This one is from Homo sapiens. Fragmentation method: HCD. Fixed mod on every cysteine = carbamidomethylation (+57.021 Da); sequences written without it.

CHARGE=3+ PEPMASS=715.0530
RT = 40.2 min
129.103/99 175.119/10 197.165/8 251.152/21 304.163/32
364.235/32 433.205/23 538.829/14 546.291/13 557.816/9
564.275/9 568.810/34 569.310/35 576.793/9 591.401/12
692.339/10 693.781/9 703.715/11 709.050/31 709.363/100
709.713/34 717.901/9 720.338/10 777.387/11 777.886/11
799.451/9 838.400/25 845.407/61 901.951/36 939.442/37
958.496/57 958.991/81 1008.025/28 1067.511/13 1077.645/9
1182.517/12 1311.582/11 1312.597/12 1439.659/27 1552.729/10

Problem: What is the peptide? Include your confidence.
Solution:
* KVILHLKEDQTEYLEER (firm, 99%)

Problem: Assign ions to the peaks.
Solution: [(175.119, "y1"), (304.163, "y2"), (433.205, "y3"), (546.291, "y4"), (709.363, "y5"), (838.400, "y6"), (939.442, "y7"), (1067.511, "y8"), (1182.517, "y9"), (1311.582, "y10"), (1439.659, "y11"), (720.338, "y11^2"), (1552.729, "y12"), (845.407, "y13^2"), (901.951, "y14^2"), (958.496, "y15^2"), (1008.025, "y16^2"), (591.401, "b5"), (538.829, "b9^2"), (717.901, "b12^2"), (692.339, "y5-NH3"), (709.050, "precursor-H2O^3"), (251.152, "LH internal"), (364.235, "ILH internal"), (958.991, "y15^2 13C")]

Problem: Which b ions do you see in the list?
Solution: b5, b9 and b12.

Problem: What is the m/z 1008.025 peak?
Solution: The peak at m/z 1008.025 comes from y16^2, that is, the last 16 residues (VILHLKEDQTEYLEER), charge 2+.

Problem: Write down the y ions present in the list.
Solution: y1, y2, y3, y4, y5, y6, y7, y8, y9, y10, y11, y12, y13, y14, y15 and y16.

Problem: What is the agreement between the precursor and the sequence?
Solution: That is an error of +2.4 ppm, since the calculated m/z is 715.0513.